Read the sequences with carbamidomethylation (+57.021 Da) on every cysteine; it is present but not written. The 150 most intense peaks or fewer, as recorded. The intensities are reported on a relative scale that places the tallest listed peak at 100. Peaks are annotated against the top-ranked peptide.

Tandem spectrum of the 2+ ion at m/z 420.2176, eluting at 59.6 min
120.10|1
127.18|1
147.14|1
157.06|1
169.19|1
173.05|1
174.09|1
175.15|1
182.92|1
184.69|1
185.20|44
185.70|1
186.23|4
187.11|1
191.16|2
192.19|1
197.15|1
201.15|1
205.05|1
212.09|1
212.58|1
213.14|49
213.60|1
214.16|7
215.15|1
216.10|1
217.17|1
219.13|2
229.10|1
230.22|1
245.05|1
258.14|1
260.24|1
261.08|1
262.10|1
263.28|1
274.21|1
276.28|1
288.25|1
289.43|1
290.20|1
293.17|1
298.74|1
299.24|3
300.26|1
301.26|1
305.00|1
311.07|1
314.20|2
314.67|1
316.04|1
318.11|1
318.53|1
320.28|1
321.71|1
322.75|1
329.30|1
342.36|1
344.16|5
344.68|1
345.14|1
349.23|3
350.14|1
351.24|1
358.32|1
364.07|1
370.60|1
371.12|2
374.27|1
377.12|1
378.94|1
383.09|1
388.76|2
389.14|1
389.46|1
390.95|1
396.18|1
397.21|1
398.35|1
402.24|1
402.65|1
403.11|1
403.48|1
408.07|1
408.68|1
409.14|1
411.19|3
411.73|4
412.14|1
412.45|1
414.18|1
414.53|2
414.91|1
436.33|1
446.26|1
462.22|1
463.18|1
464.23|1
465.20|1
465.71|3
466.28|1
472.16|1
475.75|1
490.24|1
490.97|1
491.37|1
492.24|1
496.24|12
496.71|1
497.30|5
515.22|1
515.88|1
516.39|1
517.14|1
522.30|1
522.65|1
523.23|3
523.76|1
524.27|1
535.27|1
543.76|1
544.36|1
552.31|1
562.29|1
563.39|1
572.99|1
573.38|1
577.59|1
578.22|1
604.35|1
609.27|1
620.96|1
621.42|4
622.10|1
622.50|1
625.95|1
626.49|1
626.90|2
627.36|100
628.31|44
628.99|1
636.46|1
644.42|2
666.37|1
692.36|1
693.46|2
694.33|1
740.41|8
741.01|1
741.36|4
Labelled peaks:
- a2, 185.20
- b2, 213.14
- y5++, 314.20
- b3, 344.16
- y3, 349.23
- parent-H2O++, 411.19
- y4, 496.24
- y5, 627.36
- y5 isotope, 628.31
- y6, 740.41
Hits:
#1 VLMFSDK (confidence 99%)
Formula: C38H62N8O11S
Monoisotopic mass: 838.4259 Da
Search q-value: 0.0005
Taxon: Prymnesium parvum
Observed mass: 838.421 Da
Residues whose order the peaks leave open: S5-K7

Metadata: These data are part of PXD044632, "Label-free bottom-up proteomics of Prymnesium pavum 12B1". organism=Prymnesium parvum. Proteolysis: trypsin. Measured on Orbitrap Fusion (CID). The fragment scans are low resolution (about ±0.5 m/z).